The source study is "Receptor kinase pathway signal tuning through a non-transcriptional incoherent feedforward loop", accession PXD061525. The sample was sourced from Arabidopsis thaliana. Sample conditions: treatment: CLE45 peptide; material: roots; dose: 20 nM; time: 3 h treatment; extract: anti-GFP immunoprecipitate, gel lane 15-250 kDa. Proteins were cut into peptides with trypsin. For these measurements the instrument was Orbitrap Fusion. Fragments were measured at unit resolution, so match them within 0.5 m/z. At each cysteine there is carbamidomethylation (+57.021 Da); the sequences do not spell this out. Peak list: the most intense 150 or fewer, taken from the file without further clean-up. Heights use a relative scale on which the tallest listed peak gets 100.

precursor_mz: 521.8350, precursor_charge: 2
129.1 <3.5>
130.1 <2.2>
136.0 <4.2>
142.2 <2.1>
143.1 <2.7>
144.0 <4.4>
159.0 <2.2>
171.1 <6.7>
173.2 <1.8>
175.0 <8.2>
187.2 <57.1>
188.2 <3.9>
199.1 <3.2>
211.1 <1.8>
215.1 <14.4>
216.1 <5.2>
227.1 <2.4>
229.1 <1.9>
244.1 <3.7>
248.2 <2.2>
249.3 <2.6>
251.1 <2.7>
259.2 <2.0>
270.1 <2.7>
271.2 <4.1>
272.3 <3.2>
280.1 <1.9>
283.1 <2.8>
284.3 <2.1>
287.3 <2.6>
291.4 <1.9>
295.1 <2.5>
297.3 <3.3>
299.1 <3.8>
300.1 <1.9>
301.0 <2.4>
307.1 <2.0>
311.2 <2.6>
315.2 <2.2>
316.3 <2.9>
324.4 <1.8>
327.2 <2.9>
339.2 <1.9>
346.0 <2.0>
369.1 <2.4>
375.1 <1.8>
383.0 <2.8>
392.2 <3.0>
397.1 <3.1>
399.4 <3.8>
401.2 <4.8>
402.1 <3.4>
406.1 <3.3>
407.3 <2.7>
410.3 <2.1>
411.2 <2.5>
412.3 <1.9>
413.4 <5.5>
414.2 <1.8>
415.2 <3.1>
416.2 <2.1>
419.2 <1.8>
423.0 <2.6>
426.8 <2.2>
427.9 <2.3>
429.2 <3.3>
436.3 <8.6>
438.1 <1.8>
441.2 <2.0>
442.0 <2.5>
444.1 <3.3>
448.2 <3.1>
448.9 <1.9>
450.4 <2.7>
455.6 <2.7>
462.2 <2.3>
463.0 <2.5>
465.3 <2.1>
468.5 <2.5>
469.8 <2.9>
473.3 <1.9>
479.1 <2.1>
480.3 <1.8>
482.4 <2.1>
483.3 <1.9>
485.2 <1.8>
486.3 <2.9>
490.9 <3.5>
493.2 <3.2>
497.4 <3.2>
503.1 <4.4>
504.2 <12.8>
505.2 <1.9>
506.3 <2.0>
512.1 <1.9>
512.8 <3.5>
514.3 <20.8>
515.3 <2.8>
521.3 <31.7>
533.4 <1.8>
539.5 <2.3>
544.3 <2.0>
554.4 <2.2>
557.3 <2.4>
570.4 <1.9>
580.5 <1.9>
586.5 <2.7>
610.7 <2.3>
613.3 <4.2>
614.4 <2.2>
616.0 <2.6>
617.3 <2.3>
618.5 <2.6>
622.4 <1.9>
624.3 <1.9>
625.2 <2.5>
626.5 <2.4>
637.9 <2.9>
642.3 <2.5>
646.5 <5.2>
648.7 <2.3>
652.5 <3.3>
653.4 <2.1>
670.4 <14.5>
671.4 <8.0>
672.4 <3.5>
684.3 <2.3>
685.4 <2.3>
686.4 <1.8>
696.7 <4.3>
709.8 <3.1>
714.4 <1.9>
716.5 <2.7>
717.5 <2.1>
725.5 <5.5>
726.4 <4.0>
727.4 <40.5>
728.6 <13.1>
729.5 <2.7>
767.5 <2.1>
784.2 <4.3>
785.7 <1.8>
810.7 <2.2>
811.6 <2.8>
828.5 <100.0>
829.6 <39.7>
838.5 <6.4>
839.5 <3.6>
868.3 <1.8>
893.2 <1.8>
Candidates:
- TLTGGVLLLR, probability 99%
Modifications: none | Elemental formula: C47H87N13O13 | Calculated mass: 1041.6546 Da | Precursor mass error: +0.8 ppm | Share of listed intensity explained: 44% | Backbone bonds with an ion: 6 of 9 | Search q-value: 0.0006 | Observed mass: 1041.655 Da | Order not fixed by the main ion series: T1-L2, G5-V6
Assignments: y8 (828.5), a2 (187.2), y7 (727.4), y8 isotope (829.6), y4 (514.3), y6 (670.4), b2 (215.1), y7 isotope (728.6), y1 (175.0), y6 isotope (671.4), y3 (401.2), y4 isotope (515.3), b7 (642.3)